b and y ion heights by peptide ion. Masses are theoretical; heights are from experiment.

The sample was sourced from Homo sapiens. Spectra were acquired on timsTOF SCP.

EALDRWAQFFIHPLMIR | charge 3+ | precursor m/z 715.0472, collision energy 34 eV
383.723 644 y6++
485.741 999 b8++
587.334 585 y9++
629.380 940 y5
689.351 158 b11++
757.881 447 b12++
766.439 500 y6
806.407 493 b13++
879.523 460 y7
970.474 585 b8
972.027 473 y15++
1377.695 342 b11

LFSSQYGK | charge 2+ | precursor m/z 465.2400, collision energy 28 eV
261.160 238 b2
348.192 222 b3
367.198 346 y3
495.256 215 y4
582.288 415 y5
669.320 999 y6
816.389 151 y7

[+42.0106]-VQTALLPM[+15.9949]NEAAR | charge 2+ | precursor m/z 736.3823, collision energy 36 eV
371.193 249 b3
442.230 631 b4
555.314 941 b5
560.279 447 y5
668.398 310 b6
804.367 999 y7
917.451 400 y8

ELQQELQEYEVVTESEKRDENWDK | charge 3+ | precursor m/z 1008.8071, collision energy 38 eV
371.193 999 b3
499.251 575 b4
610.289 516 y9++
628.294 868 b5
653.805 816 y10++
741.378 509 b6
768.850 503 y12++
818.384 908 y13++
869.436 764 b7
998.479 59 b8
1013.971 594 y16++
1263.585 411 y20++
1327.615 536 y21++
1391.644 183 y22++

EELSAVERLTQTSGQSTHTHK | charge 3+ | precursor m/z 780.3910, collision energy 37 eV
385.219 635 y3
710.358 686 y6
713.358 152 y13++
838.417 669 y7
895.438 169 y8
905.464 999 y16++
977.977 991 b18++
984.498 965 y18++
1083.518 703 y10

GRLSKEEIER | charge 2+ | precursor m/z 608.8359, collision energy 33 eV
417.246 999 y3
542.341 361 b5
546.288 777 y4
671.383 291 b6
675.331 375 y5
800.426 462 b7
890.458 310 y7
1003.542 342 y8
1042.553 328 b9

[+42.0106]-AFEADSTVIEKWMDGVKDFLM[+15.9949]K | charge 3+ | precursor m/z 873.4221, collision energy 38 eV
407.232 842 y3
461.203 488 b4
617.304 644 b11++
757.381 602 y12++
764.310 470 b7
821.902 493 y13++
927.978 764 y15++
1022.018 999 y17++
1079.532 662 y18++
1115.050 572 y19++

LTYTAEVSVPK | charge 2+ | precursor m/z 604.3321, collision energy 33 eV
479.250 971 b4
529.334 872 y5
658.377 718 y6
729.414 802 y7
830.462 703 y8
993.525 999 y9

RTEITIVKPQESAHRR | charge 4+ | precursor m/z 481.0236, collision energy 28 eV
387.199 376 b3
490.755 999 y8++
500.283 429 b4
539.316 168 y4
554.802 513 y9++
601.330 371 b5
604.336 314 y10++
660.878 738 y11++
714.414 248 b6
755.391 367 y6
813.483 451 b7
832.466 292 y14++
980.502 469 y8

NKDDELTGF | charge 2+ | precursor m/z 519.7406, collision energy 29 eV
243.145 724 b2
324.155 999 y3
358.172 456 b3
437.239 590 y4
473.199 401 b4
566.282 409 y5
602.242 732 b5
715.326 818 b6
816.373 543 b7
873.395 370 b8

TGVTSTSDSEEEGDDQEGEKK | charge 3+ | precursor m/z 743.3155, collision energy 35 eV
359.193 948 b4
446.225 514 b5
503.228 999 y9++
547.272 668 b6
590.314 514 y5
740.308 588 y13++
749.331 485 b8
891.861 698 y16++
935.377 654 y17++
985.901 404 y18++
1035.435 558 y19++
1063.946 624 y20++

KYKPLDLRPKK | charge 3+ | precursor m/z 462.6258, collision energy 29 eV
292.166 849 b2
321.227 491 y5++
372.261 486 y3
420.261 385 b3
435.282 486 y7++
483.808 999 y8++
507.808 464 b8++
528.362 371 y4
547.856 597 y9++
629.388 632 y10++
630.397 221 b5
641.446 442 y5
745.424 615 b6
756.473 862 y6
869.557 500 y7
966.609 168 y8

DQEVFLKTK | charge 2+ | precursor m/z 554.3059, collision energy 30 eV
244.093 702 b2
373.135 599 b3
489.340 735 y4
619.272 419 b5
732.356 425 b6
735.476 999 y6
864.519 129 y7
961.499 309 b8